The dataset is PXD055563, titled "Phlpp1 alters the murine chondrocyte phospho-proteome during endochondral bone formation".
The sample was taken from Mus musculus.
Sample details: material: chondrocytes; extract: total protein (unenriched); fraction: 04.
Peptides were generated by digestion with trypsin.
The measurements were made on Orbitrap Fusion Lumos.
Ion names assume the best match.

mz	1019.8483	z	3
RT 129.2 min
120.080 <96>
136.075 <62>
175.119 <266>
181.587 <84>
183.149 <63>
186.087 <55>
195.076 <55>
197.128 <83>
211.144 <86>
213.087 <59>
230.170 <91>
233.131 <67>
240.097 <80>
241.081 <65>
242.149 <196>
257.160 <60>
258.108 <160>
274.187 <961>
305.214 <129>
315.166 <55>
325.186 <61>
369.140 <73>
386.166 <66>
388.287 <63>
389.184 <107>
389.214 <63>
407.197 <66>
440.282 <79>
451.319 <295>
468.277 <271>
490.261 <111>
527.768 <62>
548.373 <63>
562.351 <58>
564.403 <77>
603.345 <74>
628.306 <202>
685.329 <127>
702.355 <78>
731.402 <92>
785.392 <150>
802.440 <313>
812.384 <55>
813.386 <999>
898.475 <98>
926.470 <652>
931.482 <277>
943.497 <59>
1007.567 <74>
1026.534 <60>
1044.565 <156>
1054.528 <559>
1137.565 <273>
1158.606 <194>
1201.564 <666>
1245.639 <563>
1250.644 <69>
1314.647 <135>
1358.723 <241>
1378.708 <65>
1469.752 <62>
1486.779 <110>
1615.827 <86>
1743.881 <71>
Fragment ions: [(175.12, "y1"), (274.19, "y2"), (389.21, "y3"), (490.26, "y4"), (603.35, "y5"), (731.40, "y6"), (802.44, "y7"), (931.48, "y8"), (1044.57, "y9"), (1158.61, "y10"), (1245.64, "y11"), (1358.72, "y12"), (1486.78, "y13"), (1615.83, "y14"), (1743.88, "y15"), (468.28, "b1"), (628.31, "b2"), (685.33, "b3"), (813.39, "b4"), (926.47, "b5"), (1054.53, "b6"), (1201.56, "b7"), (1314.65, "b8"), (257.16, "y2-NH3"), (1469.75, "y13-NH3"), (1137.57, "b7-CH4SO"), (1250.64, "b8-CH4SO"), (1378.71, "b9-CH4SO"), (440.28, "a1"), (785.39, "a4"), (898.48, "a5"), (1026.53, "a6"), (186.09, "internal GQ"), (240.10, "internal QE-H2O"), (242.15, "internal QL"), (258.11, "internal QE"), (315.17, "internal ISN"), (386.17, "internal QEQ"), (389.18, "internal LQM(ox)"), (136.08, "Y immonium"), (305.21, "whole tag")]
Leading candidate: (tmtpro)-YC(cam)GQLQM(ox)IQEQISNLEAQITDVR
Posterior probability: 99%
Mods: a TMTpro tag on the N-terminus, carbamidomethylation on C2 and oxidation on M7; Calculated monoisotopic mass: 3056.5232 Da; Precursor mass error: -0.0 ppm; Intensity explained: 83%; Cleavages seen: 22 of 22; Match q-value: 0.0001; Protein: Keratin, type I cytoskeletal 9 (KRT9, P35527); Residues: 405-427; Precursor neutral mass: 3056.523 Da; Order not fixed by the main ion series: none